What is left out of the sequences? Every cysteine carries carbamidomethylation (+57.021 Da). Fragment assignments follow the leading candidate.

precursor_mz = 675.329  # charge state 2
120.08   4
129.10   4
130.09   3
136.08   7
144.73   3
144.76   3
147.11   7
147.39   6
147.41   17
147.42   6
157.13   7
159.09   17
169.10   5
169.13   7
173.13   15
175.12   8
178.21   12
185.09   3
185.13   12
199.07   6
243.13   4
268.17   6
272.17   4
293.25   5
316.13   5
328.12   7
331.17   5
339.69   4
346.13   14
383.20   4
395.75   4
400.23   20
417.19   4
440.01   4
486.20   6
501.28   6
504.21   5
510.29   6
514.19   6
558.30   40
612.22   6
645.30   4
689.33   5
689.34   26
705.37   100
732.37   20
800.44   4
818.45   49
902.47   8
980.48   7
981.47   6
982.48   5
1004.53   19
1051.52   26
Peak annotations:
175.12	y_1
400.23	y_4
501.28	y_5
558.30	y_6
705.37	y_7
818.45	y_8
1004.53	y_9
346.13	b_3
645.30	b_5
383.20	y_4-NH3
800.44	y_8-H2O
199.07	b_2-H2O
328.12	b_3-H2O
514.19	b_4-H2O
169.10	int. PA
316.13	int. EW
120.08	imm F
159.09	imm W
Proposed peptide: ESEWLFGTPAGR (firm, 99%)
Modifications: none | Monoisotopic mass: 1348.6412 Da | Explained intensity: 54% | Observed mass: 1348.643 Da

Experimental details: The study covers Spodoptera frugiperda and Trichoplusia ni. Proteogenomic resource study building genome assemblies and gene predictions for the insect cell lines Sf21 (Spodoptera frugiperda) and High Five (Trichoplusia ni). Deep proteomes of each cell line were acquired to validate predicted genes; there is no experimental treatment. Sample details: strain: High Five; material: cells; extract: tryptic peptides, high pH reversed-phase prefractionated; method: MaxQuant Andromeda peak list, HCD FTMS. Protease for the digest: trypsin. Charge deconvolution was applied to those fragments whose charge was readable.